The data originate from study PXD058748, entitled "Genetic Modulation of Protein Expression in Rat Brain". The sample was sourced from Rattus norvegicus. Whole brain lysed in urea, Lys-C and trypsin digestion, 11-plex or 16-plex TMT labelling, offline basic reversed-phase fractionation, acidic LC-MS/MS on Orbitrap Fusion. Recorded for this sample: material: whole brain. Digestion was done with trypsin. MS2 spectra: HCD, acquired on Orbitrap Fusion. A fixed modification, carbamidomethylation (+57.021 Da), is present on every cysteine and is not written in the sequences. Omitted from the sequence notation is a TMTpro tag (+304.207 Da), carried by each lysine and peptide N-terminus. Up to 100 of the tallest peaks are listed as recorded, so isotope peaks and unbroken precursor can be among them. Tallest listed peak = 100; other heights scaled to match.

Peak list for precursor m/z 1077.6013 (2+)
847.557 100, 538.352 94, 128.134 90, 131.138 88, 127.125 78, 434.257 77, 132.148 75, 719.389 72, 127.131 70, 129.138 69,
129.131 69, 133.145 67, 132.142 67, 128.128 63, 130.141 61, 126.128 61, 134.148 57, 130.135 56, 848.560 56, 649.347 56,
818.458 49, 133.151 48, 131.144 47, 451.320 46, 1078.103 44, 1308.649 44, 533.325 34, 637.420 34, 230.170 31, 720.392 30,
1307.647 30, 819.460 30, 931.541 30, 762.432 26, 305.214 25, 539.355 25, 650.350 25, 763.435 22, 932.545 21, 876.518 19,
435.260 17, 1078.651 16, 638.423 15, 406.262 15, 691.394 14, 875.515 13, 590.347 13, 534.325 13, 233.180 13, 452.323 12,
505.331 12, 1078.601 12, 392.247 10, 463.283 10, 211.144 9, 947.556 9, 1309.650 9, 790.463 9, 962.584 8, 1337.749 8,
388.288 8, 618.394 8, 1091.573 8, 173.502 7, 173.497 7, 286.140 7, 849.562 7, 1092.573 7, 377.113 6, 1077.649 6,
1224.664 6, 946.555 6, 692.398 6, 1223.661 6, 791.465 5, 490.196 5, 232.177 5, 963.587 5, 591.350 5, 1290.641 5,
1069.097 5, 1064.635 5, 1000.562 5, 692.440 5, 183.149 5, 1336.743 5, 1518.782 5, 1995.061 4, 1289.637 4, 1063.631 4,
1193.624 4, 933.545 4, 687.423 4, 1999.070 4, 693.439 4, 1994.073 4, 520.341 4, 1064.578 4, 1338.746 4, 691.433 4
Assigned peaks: y1 +K 451.32; y2 +S 538.35; y3 +V 637.42; y5 +PL 847.56; y6 +D 962.58; y7 +T 1063.63; y8 +C 1223.66; y9 +L 1336.74; b1 +E 434.26; b2 +V 533.33; b3 +G 590.35; b4 +E 719.39; b5 +V 818.46; b6 +L 931.54; b7 +C 1091.57; b9 +TD 1307.65; y2-H2O 520.34; b9-H2O 1289.64; a1 406.26; a2 505.33; a4 691.39; a5 790.46; p-NH3++ 1069.10; internal PL-CO 183.15; internal PL 211.14; internal VGE 286.14; internal CTD 377.11; internal LCTD 490.20; cleaved tag 305.21; reporter 126.13; reporter 127.13; reporter 127.13; reporter 128.13; reporter 128.13; reporter 129.13; reporter 129.14; reporter 130.14; reporter 130.14; reporter 131.14; reporter 131.14; reporter 132.14; reporter 132.15; reporter 133.15; reporter 133.15; reporter 134.15; b1 M+1 435.26; y1 M+1 452.32; b2 M+1 534.33; y2 M+1 539.36; b3 M+1 591.35; y3 M+1 638.42; a4 M+1 692.40; b4 M+1 720.39; a5 M+1 791.47; b5 M+1 819.46; y5 M+1 848.56; y5 M+2 849.56; b6 M+1 932.55; b6 M+2 933.55; y6 M+1 963.59; y7 M+1 1064.64; b7 M+1 1092.57; y8 M+1 1224.66; b9-H2O M+1 1290.64; b9 M+1 1308.65; b9 M+2 1309.65
First choice: EVGEVLCTDPLVSK - 99%
Calculated monoisotopic mass: 2153.1899 Da; Bond coverage: 12 of 13; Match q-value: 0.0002; Organism: Rattus norvegicus; Precursor neutral mass: 2153.188 Da